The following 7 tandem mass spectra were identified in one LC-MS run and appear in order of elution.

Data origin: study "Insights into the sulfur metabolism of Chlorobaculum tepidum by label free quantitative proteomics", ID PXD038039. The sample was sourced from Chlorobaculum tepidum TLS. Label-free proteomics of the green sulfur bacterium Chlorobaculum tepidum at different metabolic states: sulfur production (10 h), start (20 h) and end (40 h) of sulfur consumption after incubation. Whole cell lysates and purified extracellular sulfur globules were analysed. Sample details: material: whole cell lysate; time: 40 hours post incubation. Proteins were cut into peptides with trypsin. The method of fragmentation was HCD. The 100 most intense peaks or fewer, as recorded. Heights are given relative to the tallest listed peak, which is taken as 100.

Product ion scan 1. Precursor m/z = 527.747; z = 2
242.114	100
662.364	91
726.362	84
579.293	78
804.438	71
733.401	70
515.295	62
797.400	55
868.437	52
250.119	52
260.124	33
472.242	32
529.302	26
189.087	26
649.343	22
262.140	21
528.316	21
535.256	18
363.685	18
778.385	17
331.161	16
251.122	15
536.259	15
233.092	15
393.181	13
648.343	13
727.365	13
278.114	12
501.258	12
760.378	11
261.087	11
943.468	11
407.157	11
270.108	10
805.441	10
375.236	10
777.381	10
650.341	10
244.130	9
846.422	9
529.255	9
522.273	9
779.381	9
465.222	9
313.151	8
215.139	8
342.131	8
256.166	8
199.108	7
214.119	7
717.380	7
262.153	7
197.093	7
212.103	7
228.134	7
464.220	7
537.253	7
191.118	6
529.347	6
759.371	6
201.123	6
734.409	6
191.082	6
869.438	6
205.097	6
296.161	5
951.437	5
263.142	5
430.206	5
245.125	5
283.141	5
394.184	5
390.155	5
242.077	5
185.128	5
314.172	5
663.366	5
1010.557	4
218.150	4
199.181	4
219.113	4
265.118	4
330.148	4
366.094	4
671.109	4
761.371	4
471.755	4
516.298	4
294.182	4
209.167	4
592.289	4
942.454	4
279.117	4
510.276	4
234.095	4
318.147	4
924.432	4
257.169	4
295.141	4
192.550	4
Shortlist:
- NYEIAAMDK (confidence 0.90)
Theoretical neutral mass: 1053.4801 Da
Cleavages seen: 6 of 8
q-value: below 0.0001
Source protein: Large ribosomal subunit protein uL29 (rpmC, Q8KAI0)
Protein's organism: Chlorobaculum tepidum
Residues whose order the peaks leave open: N1-Y2, D8-K9
Matched peaks:
m/z 250.119: a2
m/z 262.140: y2
m/z 535.256: y5
m/z 251.122: a2 isotope
m/z 393.181: y3
m/z 648.343: y6
m/z 278.114: b2
m/z 261.087: b2-NH3
m/z 407.157: b3
m/z 777.381: y7
m/z 244.130: y2-H2O
m/z 464.220: y4
m/z 759.371: y7-H2O
m/z 263.142: y2 isotope
m/z 394.184: y3 isotope
m/z 279.117: b2 isotope

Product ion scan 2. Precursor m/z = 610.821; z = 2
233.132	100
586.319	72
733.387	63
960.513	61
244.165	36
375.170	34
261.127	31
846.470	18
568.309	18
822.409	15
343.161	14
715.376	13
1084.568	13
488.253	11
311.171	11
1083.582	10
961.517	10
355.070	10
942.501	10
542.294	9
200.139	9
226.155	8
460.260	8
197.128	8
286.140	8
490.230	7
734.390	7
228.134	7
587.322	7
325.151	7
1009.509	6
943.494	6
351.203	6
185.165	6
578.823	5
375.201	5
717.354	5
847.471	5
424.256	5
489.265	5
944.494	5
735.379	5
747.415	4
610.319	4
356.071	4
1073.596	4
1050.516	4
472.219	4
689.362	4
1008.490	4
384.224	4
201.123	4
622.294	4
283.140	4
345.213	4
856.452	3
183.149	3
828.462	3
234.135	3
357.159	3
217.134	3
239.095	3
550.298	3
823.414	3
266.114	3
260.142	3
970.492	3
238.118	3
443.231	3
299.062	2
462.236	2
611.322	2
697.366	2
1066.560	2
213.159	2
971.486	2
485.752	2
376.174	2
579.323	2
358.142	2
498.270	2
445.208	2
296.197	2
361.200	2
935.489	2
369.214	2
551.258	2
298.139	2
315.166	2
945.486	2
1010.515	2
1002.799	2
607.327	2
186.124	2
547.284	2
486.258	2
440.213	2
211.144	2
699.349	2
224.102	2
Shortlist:
- M(+15.99)AKILEGPAM(+15.99)K (confidence 0.90)
Theoretical neutral mass: 1219.6305 Da
Cleavages seen: 4 of 10
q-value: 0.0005
Source protein: Citrate lyase, subunit1 (CT1089, Q8KDG1)
Protein's organism: Chlorobaculum tepidum
Residues whose order the peaks leave open: A2-I4, L5-G7, A9-K11
Matched peaks:
m/z 460.260: b4
m/z 578.823: precursor-CH4SO++
m/z 1073.596: y10
m/z 856.452: b8
m/z 828.462: a8
m/z 443.231: b4-NH3
m/z 462.236: y4
m/z 579.323: precursor-CH4SO++ isotope
m/z 445.208: y4-NH3

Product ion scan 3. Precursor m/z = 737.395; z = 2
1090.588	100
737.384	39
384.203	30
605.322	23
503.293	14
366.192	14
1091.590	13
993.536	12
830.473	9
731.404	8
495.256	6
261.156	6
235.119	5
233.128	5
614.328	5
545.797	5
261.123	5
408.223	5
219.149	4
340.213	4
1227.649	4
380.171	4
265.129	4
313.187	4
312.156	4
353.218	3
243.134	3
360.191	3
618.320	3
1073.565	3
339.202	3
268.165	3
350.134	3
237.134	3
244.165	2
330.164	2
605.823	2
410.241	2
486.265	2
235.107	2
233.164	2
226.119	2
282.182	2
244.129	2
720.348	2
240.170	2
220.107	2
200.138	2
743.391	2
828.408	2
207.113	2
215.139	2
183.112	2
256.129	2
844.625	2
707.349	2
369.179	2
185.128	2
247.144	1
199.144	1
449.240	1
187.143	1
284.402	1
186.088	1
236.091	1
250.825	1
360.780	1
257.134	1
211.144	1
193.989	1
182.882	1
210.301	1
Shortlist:
- FVHPYVLDQLSR (confidence 0.99)
Theoretical neutral mass: 1472.7776 Da
Cleavages seen: 7 of 11
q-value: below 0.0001
Source protein: Phosphopantetheine adenylyltransferase (coaD, Q8KDS9)
Protein's organism: Chlorobaculum tepidum
Residues whose order the peaks leave open: F1-V2, Q9-R12
Matched peaks:
m/z 1090.588: y9
m/z 384.203: b3
m/z 605.322: y10-H2O++
m/z 503.293: y4
m/z 366.192: b3-H2O
m/z 1091.590: y9 isotope
m/z 993.536: y8
m/z 830.473: y7
m/z 731.404: y6
m/z 235.119: int(HP)
m/z 233.128: int(PY-CO)
m/z 614.328: y10++
m/z 545.797: y9++
m/z 261.123: int(PY)
m/z 219.149: a2
m/z 1227.649: y10
m/z 360.191: int(PYV)
m/z 618.320: y5
m/z 1073.565: y9-NH3
m/z 237.134: int(VH)
m/z 605.823: y10-H2O++ isotope
m/z 486.265: y4-NH3
m/z 743.391: b6
m/z 247.144: b2

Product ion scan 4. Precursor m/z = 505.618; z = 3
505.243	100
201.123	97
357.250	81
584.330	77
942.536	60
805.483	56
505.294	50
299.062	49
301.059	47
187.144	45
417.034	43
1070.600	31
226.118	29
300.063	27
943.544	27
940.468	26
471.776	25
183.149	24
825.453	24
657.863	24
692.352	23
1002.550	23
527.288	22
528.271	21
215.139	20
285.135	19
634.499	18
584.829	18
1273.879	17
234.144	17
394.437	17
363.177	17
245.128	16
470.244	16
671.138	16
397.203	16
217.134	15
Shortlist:
- TVFPQHFSITPLK (confidence 0.99)
Theoretical neutral mass: 1513.8293 Da
Cleavages seen: 6 of 12
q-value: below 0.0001
Source protein: CHAD domain-containing protein (CT0884, Q8KE09)
Protein's organism: Chlorobaculum tepidum
Residues whose order the peaks leave open: T1-V2, F7-T10, P11-K13
Matched peaks:
m/z 201.123: b2
m/z 357.250: y3
m/z 584.330: y10++
m/z 942.536: y8
m/z 805.483: y7
m/z 187.144: int(IT-CO)
m/z 1070.600: y9
m/z 226.118: int(PQ)
m/z 943.544: y8 isotope
m/z 471.776: y8++
m/z 657.863: y11++
m/z 692.352: b6-H2O
m/z 527.288: y9-NH3++
m/z 215.139: int(IT)
m/z 285.135: int(HF)
m/z 584.829: y10++ isotope
m/z 363.177: int(PQH)
m/z 245.128: int(FP)
m/z 217.134: int(FP-CO)

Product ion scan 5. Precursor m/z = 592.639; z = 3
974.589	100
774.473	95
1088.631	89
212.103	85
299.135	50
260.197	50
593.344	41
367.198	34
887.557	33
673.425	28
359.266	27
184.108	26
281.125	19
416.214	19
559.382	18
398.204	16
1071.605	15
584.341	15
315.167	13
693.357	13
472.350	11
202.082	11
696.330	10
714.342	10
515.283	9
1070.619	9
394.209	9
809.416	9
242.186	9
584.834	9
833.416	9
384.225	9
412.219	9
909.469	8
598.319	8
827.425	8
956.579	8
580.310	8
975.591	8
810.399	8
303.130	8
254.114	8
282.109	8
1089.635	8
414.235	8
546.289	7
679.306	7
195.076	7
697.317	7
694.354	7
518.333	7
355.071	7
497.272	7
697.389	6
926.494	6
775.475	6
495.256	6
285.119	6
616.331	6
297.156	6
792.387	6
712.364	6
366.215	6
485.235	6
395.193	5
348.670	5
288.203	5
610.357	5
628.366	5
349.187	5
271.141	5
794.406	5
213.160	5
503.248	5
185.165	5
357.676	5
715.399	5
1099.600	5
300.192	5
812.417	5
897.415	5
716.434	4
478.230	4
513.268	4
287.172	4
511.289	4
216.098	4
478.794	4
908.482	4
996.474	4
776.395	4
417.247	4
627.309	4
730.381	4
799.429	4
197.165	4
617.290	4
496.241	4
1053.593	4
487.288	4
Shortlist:
- KIYLPTYGM(+15.99)FEELR (confidence 0.90)
Theoretical neutral mass: 1774.8964 Da
Cleavages seen: 8 of 13
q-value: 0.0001
Source protein: Carbon-nitrogen hydrolase family protein (CT1494, Q8KCC8)
Protein's organism: Chlorobaculum tepidum
Residues whose order the peaks leave open: K1-I2, Y3-L4, P5-T6, G8-M9, L13-R14
Matched peaks:
m/z 693.357: y5
m/z 242.186: b2
m/z 833.416: y7-CH4SO
m/z 546.289: y4
m/z 518.333: b4
m/z 288.203: y2
m/z 897.415: y7
m/z 716.434: b6
m/z 996.474: y8-CH4SO
m/z 776.395: y6-CH4SO
m/z 417.247: y3

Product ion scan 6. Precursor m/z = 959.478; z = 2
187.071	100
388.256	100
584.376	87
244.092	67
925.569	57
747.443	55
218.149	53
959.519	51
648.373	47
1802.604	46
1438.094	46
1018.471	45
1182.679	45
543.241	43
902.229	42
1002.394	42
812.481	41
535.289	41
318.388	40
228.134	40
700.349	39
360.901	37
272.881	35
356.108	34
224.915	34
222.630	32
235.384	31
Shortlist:
- GELNEEQELEVLM(+15.99)GLAK (confidence 0.90)
Theoretical neutral mass: 1916.9401 Da
Cleavages seen: 7 of 16
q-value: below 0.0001
Source protein: GatB/Yqey family protein (CT0607, Q8KES5)
Protein's organism: Chlorobaculum tepidum
Residues whose order the peaks leave open: G1-E2, L3-E5, E6-E10, G14-L15, A16-K17
Matched peaks:
m/z 187.071: b2
m/z 388.256: y4
m/z 584.376: y6-CH4SO
m/z 925.569: y9-CH4SO
m/z 747.443: y7
m/z 218.149: y2
m/z 648.373: y6
m/z 1182.679: y11-CH4SO
m/z 543.241: b5
m/z 812.481: y8-CH4SO
m/z 535.289: y5

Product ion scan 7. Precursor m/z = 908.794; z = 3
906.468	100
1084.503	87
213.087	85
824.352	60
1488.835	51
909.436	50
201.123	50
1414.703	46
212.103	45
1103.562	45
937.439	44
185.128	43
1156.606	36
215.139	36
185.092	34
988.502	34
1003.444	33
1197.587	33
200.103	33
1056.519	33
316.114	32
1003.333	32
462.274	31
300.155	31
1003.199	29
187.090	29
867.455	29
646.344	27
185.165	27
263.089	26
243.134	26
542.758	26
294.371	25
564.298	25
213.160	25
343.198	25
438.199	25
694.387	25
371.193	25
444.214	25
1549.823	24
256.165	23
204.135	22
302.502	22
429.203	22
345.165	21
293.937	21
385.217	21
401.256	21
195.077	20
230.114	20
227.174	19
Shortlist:
- LSHQDQDLFLLPDVGSEIAAIEADK (confidence 0.90)
Theoretical neutral mass: 2723.3654 Da
Cleavages seen: 8 of 24
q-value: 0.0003
Source protein: Protein translocase subunit SecA (secA, Q8KD18)
Protein's organism: Chlorobaculum tepidum
Residues whose order the peaks leave open: L1-S2, H3-D7, P12-V14, G15-A19, A20-K25
Matched peaks:
m/z 1084.503: b9
m/z 824.352: b7
m/z 201.123: b2
m/z 1414.703: y14
m/z 1103.562: y11
m/z 937.439: b8
m/z 1197.587: b10
m/z 1056.519: a9
m/z 316.114: int(EAD)
m/z 646.344: y6
m/z 542.758: b9++
m/z 444.214: y4-H2O
m/z 256.165: int(IAA)